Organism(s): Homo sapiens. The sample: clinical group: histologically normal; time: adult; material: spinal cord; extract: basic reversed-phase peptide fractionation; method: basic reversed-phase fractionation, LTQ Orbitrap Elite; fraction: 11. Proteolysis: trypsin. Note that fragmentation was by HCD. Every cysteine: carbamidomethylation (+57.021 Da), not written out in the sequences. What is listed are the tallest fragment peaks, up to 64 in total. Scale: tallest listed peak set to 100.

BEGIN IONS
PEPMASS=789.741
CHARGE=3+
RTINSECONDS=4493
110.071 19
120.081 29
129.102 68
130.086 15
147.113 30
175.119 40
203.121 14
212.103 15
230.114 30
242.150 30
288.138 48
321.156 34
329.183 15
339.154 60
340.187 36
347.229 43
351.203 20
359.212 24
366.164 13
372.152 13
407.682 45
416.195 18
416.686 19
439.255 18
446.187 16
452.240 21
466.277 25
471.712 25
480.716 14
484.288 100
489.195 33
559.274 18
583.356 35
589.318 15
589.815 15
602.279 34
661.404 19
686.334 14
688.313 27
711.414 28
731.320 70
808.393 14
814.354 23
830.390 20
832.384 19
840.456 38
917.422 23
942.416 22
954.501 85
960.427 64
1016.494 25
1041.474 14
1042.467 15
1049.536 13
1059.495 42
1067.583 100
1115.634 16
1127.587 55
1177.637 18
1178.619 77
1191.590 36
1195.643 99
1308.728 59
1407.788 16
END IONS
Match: (carb)-SDKDLETQVIQLNEQVHSLK (very high, 99%)
Modifications: carbamylation on the N-terminus; Theoretical neutral mass: 2366.2078 Da; Explained intensity: 67%; Bond coverage: 15 of 19; Protein's organism: Homo sapiens; Precursor neutral mass: 2366.201 Da
Peak labels:
imm. H	110.07
y1-H2O	129.10
y1-NH3	130.09
y1	147.11
internal-TQ-H2O	212.10
internal-TQ	230.11
internal-IQ	242.15
internal-TQV	329.18
y3	347.23
b6++	366.16
internal-NEQ	372.15
b7-H2O++	407.68
b7++	416.69
y4-H2O	466.28
b8-H2O++	471.71
b8++	480.72
y4	484.29
b4	489.20
y5	583.36
y10-H2O++	589.32
y10-NH3++	589.82
b5	602.28
y6	711.41
b6	731.32
b7-H2O	814.35
y7	840.46
b8-H2O	942.42
y8	954.50
b8	960.43
b9-NH3	1042.47
b9	1059.50
y9	1067.58
y10-H2O	1177.64
y10-NH3	1178.62
y10	1195.64
y11	1308.73
y12	1407.79